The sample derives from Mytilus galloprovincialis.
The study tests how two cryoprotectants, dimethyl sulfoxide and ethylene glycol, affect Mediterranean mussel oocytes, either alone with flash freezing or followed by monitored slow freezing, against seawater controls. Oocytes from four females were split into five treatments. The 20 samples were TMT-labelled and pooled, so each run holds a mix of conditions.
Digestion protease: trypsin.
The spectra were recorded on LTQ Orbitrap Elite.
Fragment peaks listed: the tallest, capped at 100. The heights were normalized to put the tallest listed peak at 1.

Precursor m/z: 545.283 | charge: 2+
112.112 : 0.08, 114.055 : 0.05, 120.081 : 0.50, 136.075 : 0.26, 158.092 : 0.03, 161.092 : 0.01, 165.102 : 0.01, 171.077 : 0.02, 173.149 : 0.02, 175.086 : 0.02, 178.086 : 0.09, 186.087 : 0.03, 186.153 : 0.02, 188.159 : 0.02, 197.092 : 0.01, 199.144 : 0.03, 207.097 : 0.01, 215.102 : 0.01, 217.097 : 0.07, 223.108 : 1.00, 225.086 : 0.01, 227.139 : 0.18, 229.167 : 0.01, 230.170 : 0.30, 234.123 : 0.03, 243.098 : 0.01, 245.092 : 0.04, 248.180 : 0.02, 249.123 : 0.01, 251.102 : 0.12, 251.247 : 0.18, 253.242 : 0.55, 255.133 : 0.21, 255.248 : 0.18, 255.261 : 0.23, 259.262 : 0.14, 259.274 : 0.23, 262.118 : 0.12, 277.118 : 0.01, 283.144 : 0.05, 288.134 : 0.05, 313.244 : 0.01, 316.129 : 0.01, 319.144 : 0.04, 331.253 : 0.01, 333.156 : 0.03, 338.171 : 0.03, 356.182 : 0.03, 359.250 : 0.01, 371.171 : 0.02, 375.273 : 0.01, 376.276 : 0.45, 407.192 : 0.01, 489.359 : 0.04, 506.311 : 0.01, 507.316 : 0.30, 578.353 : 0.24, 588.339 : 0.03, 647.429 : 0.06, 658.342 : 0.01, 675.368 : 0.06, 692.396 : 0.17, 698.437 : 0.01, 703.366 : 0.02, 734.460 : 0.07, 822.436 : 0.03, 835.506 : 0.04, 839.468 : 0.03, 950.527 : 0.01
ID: SYFNAMK(+229.16)
ID confidence: 0.98
PTMs: a TMT 6/10/11-plex tag on K7; Chemical formula: C47[13C]4H77N10[15N]O13S; Monoisotopic mass: 1088.5528 Da; Order taken from the database: S1-Y2
What each peak is:
  223.108 a2
  120.081 imm F
  376.276 y1
  230.170 whole tag
  507.316 y2
  136.075 imm Y
  578.353 y3
  692.396 y4
  262.118 FN internal
  251.102 b2
  675.368 y4-NH3
  158.092 NA-CO internal
  839.468 y5
  234.123 FN-CO internal
  333.156 FNA internal
  186.087 NA internal
  822.436 y5-NH3
  359.250 y1-NH3